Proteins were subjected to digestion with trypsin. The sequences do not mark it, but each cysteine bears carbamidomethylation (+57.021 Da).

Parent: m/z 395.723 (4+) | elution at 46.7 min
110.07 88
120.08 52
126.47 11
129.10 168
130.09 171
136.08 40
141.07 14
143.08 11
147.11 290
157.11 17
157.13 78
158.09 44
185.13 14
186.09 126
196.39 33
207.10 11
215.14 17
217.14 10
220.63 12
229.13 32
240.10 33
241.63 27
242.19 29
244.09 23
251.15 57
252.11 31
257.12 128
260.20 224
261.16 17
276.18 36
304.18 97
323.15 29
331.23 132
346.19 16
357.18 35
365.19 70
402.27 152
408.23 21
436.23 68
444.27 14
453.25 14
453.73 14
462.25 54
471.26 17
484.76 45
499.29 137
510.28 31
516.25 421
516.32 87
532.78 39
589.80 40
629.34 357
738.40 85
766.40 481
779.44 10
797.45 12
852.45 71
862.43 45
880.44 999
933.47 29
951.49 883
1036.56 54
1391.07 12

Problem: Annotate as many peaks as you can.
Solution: {"y1 +K": 147.11, "y2 +I": 260.20, "y3 +A": 331.23, "y4 +A": 402.27, "b2 +RF": 304.18, "b5 +PDL": 629.34, "b6 +H": 766.40, "b7 +N": 880.44, "b8 +A": 951.49, "b9++ +I": 532.78, "b10++ +N": 589.80, "y1-H2O": 129.10, "y1-NH3": 130.09, "y2-H2O": 242.19, "y5-NH3": 499.29, "y8-NH3": 797.45, "b7-H2O": 862.43, "b8-H2O": 933.47, "a2": 276.18, "a6": 738.40, "a7": 852.45, "AA internal": 143.08, "AI-CO internal": 157.13, "NA-CO internal": 158.09, "AI internal": 185.13, "NA internal": 186.09, "LH internal": 251.15, "HN internal": 252.11, "NAA internal": 257.12, "HNA internal": 323.15, "LHN internal": 365.19, "LHNA internal": 436.23, "immonium F": 120.08}

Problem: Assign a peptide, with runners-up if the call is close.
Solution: {"RFPDLHNAINAAIK": 0.99}

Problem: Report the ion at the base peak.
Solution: m/z 880.44: b7, the first 7 residues (RFPDLHN), charge 1+.

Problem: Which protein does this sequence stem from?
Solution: Cell division cycle protein 123 (SMACR_05332, A0A8S9A0F2), residues 126 to 139.